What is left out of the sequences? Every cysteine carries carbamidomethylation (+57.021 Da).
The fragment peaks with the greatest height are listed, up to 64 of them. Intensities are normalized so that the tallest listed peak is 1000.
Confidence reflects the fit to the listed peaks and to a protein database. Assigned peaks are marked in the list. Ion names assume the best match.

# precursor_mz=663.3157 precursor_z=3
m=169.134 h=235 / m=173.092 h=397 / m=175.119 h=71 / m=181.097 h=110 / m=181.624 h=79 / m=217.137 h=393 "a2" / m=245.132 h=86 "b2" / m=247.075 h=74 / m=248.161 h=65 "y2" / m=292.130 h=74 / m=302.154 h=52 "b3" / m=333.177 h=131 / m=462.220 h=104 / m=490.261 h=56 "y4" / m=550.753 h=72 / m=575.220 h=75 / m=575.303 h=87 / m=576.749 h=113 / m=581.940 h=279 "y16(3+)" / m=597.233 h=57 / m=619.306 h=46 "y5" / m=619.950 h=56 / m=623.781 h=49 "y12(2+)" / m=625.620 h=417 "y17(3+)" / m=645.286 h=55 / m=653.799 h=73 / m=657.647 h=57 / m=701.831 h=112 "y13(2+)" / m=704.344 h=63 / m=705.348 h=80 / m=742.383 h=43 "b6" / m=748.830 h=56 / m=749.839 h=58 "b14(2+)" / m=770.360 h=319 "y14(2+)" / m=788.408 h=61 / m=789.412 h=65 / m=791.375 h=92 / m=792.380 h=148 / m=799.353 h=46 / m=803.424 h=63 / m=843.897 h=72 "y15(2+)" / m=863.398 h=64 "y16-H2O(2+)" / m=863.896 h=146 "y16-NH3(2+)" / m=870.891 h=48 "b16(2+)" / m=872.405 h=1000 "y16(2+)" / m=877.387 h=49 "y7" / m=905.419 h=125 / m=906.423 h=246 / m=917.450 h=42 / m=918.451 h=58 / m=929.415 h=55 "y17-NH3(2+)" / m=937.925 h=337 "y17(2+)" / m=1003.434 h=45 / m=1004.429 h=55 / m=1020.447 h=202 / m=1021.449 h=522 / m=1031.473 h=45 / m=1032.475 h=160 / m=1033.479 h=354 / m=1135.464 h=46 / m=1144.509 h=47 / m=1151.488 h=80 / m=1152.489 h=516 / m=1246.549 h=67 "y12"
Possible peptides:
1. IMGFHRPGSGAEEENQTK 99%
Modified residues: none
Elemental formula: C83H130N26O29S
Theoretical neutral mass: 1986.9218 Da
Precursor error: +1.8 ppm
Bonds covered: 10 of 17
Observed mass: 1986.925 Da
Order not fixed by the main ion series: P7-A11, N15-Q16, T17-K18
Likely also present: TAMDNSEIEGEK/2 at m/z 662.29, with b2 173.092, y3 333.177, y4 462.220, y5 575.303, y6 704.344, y7 791.375, y8 905.419, y9 1020.447, y10 1151.488

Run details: Biological source: Cricetulus griseus. A non-antibody-producing CHO-K1GS cell line was grown in shake flasks to compare the proteome of exponential and stationary growth phases. Cells were harvested at 96 h (exponential, n = 4 flasks) and at 168 h (stationary, n = 4 flasks) after seeding. Conditions of this sample: strain: CHO-K1GS (non-antibody producing); material: cell pellet; medium: CD FortiCHO with 4 mM L-glutamine; treatment: cycloheximide before harvest; dose: 100 µg/ml for 5 min; time: 96 h (exponential phase). Enzyme used for proteolysis: trypsin. Acquisition details: instrument Orbitrap Eclipse, fragmentation HCD.